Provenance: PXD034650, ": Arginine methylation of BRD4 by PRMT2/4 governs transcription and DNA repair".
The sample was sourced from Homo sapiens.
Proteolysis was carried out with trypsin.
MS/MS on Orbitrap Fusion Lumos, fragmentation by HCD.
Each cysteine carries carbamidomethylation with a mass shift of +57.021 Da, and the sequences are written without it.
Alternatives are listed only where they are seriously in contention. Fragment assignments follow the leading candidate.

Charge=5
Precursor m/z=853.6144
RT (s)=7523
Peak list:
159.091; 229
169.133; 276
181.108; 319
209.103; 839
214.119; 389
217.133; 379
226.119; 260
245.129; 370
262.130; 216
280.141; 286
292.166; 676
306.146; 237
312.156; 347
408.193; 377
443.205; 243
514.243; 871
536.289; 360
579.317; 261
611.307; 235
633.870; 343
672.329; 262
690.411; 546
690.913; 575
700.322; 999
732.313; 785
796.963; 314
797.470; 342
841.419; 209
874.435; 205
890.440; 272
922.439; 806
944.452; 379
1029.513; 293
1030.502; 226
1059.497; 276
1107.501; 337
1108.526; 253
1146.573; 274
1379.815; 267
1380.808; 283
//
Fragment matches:
b2 209.103
b3 280.141
b4 443.205
b5 514.243
b6 700.322
b8 944.452
b9 1107.501
b3-18 262.130
a2 181.108
a6 672.329
int. AAY 306.146
int. PVD 312.156
int. PFY 408.193
int. PFYK 536.289
int. PVDVEA 611.307
imm W 159.091
Putative peptide: HAAYAWPFYKPVDVEALGLHDYCDIIKHPM[+15.9949]DM[+15.9949]STIK, possible
Neutral mass: 4263.036 Da